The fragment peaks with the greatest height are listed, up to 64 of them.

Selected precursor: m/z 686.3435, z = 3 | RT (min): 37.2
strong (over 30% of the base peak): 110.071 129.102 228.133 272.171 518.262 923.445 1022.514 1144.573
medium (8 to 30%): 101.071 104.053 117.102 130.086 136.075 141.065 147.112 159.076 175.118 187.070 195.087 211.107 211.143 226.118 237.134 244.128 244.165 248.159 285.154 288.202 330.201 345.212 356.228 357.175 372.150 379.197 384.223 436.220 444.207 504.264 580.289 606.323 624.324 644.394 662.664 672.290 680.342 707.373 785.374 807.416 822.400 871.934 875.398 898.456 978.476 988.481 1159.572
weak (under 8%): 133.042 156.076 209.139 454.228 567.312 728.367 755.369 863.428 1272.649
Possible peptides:
  ADKENNILHVTDTGIGMTK - 90%
Calculated monoisotopic mass: 2056.0259 Da
Cleavages seen: 16 of 18
Source protein: Endoplasmin-like (LOC116304863, A0A6P8IX34)
Fragment assignments:
104.053,M immonium
110.071,H immonium
129.102,y1-H2O
130.086,y1-NH3
147.112,y1
159.076,a2
187.070,b2
209.139,int(HV-CO)
228.133,int(NI)
237.134,int(HV)
244.128,int(DK)
248.159,y2
379.197,y3
436.220,y4
444.207,b4
518.262,b9²⁺
580.289,y11²⁺
606.323,y6
624.324,y17³⁺
662.664,y18³⁺
672.290,b6
680.342,parent-H2O³⁺
707.373,y7
785.374,b7
807.416,y15²⁺
822.400,y8
863.428,y16-NH3²⁺
871.934,y16²⁺
898.456,b8
923.445,y9
1022.514,y10
1159.572,y11
1272.649,y12

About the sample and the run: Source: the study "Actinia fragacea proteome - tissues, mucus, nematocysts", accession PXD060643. Sample source (organism): Actinia fragacea. The proteins were cleaved with trypsin. Mass spectrometer: Q Exactive HF. Fragmentation method: HCD.